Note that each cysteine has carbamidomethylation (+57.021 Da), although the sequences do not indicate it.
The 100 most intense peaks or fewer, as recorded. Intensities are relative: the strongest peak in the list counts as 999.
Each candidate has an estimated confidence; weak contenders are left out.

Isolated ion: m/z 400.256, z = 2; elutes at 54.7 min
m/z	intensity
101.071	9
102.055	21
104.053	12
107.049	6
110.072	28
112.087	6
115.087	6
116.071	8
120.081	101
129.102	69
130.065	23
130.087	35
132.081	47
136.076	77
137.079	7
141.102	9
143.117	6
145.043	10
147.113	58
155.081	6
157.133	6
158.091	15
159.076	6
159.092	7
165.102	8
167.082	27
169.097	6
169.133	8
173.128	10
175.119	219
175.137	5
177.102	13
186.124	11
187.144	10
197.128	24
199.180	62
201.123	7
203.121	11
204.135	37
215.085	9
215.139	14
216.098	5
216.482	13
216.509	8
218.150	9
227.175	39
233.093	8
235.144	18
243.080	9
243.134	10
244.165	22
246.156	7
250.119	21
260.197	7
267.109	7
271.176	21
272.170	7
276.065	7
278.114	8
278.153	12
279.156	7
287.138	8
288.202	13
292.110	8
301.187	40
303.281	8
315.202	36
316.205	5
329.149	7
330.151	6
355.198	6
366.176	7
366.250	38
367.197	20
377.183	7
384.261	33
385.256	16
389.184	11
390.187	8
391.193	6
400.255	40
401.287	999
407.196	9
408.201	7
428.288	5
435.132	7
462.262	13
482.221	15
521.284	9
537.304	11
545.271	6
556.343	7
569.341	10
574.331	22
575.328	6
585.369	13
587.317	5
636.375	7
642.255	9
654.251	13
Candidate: SVKGLAPK (prob. 30%)
Precursor neutral mass: 798.497 Da
Fragment assignments:
147.113,y1
244.165,y2
428.288,y4
315.202,b3
556.343,b6
129.102,y1-H2O
130.087,y1-NH3
169.097,b2-H2O
355.198,b4-NH3
636.375,b7-NH3
400.255,precursor++
316.205,b3 isotope

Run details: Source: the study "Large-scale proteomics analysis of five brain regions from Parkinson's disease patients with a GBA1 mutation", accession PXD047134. Source organism: Homo sapiens. The digest was prepared with trypsin. Fragmentation was carried out by HCD, with Q Exactive HF as the instrument.